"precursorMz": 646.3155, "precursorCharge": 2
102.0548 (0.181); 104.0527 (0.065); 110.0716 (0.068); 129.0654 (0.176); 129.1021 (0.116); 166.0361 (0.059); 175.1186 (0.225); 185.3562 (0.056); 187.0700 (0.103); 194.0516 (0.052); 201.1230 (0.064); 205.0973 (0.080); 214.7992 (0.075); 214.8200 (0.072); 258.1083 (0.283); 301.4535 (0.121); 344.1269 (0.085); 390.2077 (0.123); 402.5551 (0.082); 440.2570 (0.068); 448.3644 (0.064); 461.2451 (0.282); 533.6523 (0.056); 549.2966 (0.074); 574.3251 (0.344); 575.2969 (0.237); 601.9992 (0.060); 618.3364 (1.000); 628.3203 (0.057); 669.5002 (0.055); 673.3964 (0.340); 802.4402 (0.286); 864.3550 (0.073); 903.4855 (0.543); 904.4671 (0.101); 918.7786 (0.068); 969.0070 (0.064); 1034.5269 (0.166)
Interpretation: AGEMTEVLASQR
P(correct): 90%
Mods: none | Calculated monoisotopic mass: 1290.6238 Da | Precursor error: -5.7 ppm | Bonds covered: 9 of 11 | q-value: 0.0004 | Measured neutral mass: 1290.616 Da
Peak identities: imm(E) (102.0548) | imm(M) (104.0527) | b2 (129.0654) | y1 (175.1186) | int(GE) (187.0700) | b3 (258.1083) | y3 (390.2077) | y4 (461.2451) | y5 (574.3251) | y6 (673.3964) | y7 (802.4402) | y8 (903.4855) | y9 (1034.5269)

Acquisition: This one is from Sus scrofa domesticus. Digestion was done with trypsin. Peptides were fragmented with HCD and the spectra were recorded on Q Exactive HF.